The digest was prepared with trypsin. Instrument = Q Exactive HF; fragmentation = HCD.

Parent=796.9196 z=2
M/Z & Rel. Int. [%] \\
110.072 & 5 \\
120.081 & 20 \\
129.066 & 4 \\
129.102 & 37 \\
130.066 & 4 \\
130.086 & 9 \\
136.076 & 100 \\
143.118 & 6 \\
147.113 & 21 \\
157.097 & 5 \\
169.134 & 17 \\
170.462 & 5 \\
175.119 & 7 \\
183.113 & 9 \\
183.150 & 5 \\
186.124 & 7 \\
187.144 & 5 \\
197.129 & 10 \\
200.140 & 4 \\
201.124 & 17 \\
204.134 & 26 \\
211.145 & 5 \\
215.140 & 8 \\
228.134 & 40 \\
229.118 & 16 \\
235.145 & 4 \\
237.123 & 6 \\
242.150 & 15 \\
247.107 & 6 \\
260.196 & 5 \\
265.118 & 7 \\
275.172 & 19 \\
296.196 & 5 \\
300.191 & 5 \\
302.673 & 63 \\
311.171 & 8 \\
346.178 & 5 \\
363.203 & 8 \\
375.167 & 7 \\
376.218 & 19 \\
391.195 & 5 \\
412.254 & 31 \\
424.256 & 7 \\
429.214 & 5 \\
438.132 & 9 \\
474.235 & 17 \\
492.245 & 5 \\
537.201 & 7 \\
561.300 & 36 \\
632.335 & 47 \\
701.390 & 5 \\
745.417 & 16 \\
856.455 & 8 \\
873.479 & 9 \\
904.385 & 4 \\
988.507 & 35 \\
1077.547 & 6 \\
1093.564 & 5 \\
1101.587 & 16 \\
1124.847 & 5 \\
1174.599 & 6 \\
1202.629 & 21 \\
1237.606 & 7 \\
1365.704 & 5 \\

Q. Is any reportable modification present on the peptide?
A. None.

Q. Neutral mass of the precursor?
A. The calculation (m/z − 1.00728) × 2 returns 1591.825 Da.

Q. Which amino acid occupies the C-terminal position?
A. Lysine (K)

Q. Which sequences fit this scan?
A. AGVYTIDQLAGQTAGK
Probability: 0.99
Alternative assignments: none found

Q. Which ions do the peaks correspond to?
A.
imm Y: 136.076
y_7: 632.335
b_3: 228.134
y_1-H2O: 129.102
y_6: 561.300
y_10: 988.507
y_2: 204.134
y_1: 147.113
y_12: 1202.629
y_3: 275.172
y_4: 376.218
internal-ID-CO: 201.124
b_5-H2O: 474.235
internal-ID: 229.118
y_11: 1101.587
y_8: 745.417
internal-QL: 242.150
internal-TI-H2O: 197.129
y_1-NH3: 130.086
y_9: 873.479
internal-TI: 215.140
a_4: 363.203
y_9-NH3: 856.455
internal-YT: 265.118
y_2-H2O: 186.124
internal-YT-CO: 237.123
internal-YT-H2O: 247.107
internal-TI-CO: 187.144
internal-GV: 157.097
y_13: 1365.704
b_5: 492.245
b_4: 391.195
a_3: 200.140
b_2: 129.066